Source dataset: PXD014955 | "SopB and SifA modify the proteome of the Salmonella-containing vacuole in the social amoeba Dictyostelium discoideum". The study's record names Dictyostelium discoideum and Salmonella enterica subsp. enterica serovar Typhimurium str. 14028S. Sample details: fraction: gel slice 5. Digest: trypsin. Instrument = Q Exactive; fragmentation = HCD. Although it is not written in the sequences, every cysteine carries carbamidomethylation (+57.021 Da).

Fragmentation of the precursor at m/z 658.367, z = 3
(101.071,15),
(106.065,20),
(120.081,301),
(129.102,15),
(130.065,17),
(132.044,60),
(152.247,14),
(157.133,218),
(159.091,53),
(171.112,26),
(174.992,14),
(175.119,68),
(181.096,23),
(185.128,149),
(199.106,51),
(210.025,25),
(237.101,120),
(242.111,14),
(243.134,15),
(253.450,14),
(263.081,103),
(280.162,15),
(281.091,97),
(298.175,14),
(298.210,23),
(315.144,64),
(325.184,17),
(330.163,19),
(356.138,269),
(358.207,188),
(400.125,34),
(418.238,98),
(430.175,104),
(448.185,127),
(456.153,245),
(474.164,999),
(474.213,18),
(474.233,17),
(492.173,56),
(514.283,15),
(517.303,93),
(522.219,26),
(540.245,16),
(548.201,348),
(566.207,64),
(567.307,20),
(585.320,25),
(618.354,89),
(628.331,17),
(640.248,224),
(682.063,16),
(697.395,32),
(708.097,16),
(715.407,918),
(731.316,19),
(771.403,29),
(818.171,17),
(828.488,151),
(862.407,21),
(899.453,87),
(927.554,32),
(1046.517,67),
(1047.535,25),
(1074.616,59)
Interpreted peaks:
Q immonium 101.071
F immonium 120.081
a2 157.133
W immonium 159.091
internal-VA 171.112
y1 175.119
internal-PT-H2O 181.096
b2 185.128
internal-PT 199.106
internal-LE 243.134
internal-PTV-H2O 280.162
internal-PTV 298.175
b3 298.210
internal-WQ 315.144
internal-LES 330.163
y7^2+ 358.207
y4 418.238
b5 514.283
y5 517.303
b6-H2O 567.307
b6 585.320
y6 618.354
y7-H2O 697.395
y7 715.407
b7 771.403
y8 828.488
b8 899.453
y9 927.554
b9 1046.517
y10 1074.616
Best hit: AILESAWQFVIPTVATAR
How sure: 99%
Other possibilities: none in contention
Mods: none
Intensity explained: 48%
Cleavages seen: 13 of 17
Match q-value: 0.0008
Source protein: Carboxylic ester hydrolase (DDB_G0279717, Q54WD8)
Observed mass: 1972.079 Da